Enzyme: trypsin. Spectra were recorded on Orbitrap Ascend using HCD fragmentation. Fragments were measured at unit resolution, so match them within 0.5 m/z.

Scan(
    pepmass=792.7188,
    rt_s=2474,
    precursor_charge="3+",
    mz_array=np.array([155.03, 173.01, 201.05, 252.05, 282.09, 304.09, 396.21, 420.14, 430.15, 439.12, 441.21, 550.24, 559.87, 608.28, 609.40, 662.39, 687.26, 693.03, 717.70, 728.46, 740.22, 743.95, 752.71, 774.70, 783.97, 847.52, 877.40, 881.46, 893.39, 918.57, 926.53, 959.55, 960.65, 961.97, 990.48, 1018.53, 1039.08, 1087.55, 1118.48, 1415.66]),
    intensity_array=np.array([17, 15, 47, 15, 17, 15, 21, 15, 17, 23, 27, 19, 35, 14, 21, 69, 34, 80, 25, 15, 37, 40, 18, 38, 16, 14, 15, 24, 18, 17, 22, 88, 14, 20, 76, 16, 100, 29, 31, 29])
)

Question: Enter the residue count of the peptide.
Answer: A total of 24 residues.

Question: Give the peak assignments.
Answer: 282.09: y2 +PR[Label:13C(6)15N(4)] | 662.39: y6 | 396.21: y7(2+) +E | 959.55: y9 +PA | 1087.55: y10 +Q | 717.70: y13(2+) +PHL | 847.52: y16(2+) +GDS | 926.53: y18(2+) +TG | 961.97: y19(2+) +A | 990.48: y20(2+) +G | 1039.08: y21(2+) +P | 693.03: y21(3+) | 201.05: b2 +AE | 740.22: b9 | 608.28: b7-H2O | 173.01: a2 | 752.71: y14-H2O(2+) or y14-NH3(2+) | 960.65: y9+i

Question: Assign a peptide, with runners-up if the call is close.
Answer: AEVPGATGGDSPHLQPAEPPGEPR[Label:13C(6)15N(4)]
Reliability: very strong